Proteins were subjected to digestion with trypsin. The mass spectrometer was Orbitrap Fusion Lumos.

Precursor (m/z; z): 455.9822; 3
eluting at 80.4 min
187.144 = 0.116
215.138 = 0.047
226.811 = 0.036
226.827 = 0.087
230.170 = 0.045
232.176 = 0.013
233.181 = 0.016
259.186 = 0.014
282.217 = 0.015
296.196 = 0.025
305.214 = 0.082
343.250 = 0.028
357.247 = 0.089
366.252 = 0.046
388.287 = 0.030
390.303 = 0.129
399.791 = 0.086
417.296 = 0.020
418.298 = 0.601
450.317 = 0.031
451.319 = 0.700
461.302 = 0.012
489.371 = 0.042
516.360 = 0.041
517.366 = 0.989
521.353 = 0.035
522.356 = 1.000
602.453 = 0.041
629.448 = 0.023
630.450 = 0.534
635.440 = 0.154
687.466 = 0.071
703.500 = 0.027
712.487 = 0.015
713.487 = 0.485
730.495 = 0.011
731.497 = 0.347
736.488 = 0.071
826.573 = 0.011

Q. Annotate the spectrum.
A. [(451.319, "y1 +K[TMTpro]"), (522.356, "y2 +A"), (635.440, "y3 +L"), (736.488, "y4 +T"), (418.298, "b1 +[TMTpro]-I"), (517.366, "b2 +V"), (630.450, "b3 +L"), (731.497, "b4 +T"), (713.487, "b4-H2O"), (826.573, "b5-H2O"), (390.303, "a1"), (489.371, "a2"), (602.453, "a3"), (703.500, "a4"), (187.144, "int LT-CO"), (215.138, "int LT"), (305.214, "whole tag")]

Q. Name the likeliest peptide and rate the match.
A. [TMTpro]-IVLTLAK[TMTpro]
Probability correct: 99%

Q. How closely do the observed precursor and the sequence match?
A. Computed m/z 455.9823, giving -0.3 ppm error.

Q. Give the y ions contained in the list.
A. y1, y2, y3 and y4.

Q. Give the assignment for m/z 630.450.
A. What appears at m/z 630.450 is b3, namely the first 3 residues (IVL), charge 1+.